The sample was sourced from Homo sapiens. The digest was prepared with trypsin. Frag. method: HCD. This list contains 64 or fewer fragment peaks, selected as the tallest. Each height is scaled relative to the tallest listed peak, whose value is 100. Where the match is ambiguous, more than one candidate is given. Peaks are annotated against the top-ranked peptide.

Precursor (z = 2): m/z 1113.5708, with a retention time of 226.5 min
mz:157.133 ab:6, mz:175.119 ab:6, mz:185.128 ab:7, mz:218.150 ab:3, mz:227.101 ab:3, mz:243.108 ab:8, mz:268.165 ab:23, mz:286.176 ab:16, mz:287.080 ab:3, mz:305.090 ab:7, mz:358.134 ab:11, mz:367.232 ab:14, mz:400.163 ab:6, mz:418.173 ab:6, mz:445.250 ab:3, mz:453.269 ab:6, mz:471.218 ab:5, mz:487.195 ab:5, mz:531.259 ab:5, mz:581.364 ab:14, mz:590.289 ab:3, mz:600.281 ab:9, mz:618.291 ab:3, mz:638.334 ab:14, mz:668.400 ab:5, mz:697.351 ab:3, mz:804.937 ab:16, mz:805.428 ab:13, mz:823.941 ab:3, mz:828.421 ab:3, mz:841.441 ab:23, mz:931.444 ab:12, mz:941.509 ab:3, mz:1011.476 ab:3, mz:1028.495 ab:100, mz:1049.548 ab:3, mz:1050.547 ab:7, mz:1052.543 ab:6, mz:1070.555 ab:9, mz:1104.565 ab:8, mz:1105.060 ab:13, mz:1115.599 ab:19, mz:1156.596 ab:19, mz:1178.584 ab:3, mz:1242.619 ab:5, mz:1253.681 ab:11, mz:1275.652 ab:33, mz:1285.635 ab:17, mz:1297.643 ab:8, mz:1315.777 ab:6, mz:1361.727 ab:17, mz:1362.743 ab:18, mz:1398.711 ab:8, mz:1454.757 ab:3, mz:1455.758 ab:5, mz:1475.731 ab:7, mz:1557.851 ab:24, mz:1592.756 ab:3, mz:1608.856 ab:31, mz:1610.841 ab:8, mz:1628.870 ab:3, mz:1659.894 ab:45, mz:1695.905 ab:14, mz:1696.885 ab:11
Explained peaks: 175.119: y1; 931.444: y8; 1028.495: y9; 1156.596: y10; 1285.635: y11; 1398.711: y12; 1608.856: y14; 804.937: y14++; 1695.905: y15; 305.090: b3; 418.173: b4; 531.259: b5; 618.291: b6; 828.421: b8; 941.509: b9; 1070.555: b10; 1011.476: y9-NH3; 287.080: b3-H2O; 400.163: b4-H2O; 600.281: b6-H2O; 1052.543: b10-H2O; 1104.565: p-H2O++; 1105.060: p-NH3++; 453.269: internal PLLE; 581.364: internal PLLEK
Assignment: C[Carbamidomethyl]GSLLSPLLEKPPPSWSAMR, almost certain, 99%
Modifications: carbamidomethylation on C1
Formula: C99H160N26O28S2
Explained intensity: 45%
Cleavages seen: 10 of 19
Organism: Homo sapiens
Residues whose order the peaks leave open: C1-S3, P7-L8, P13-M19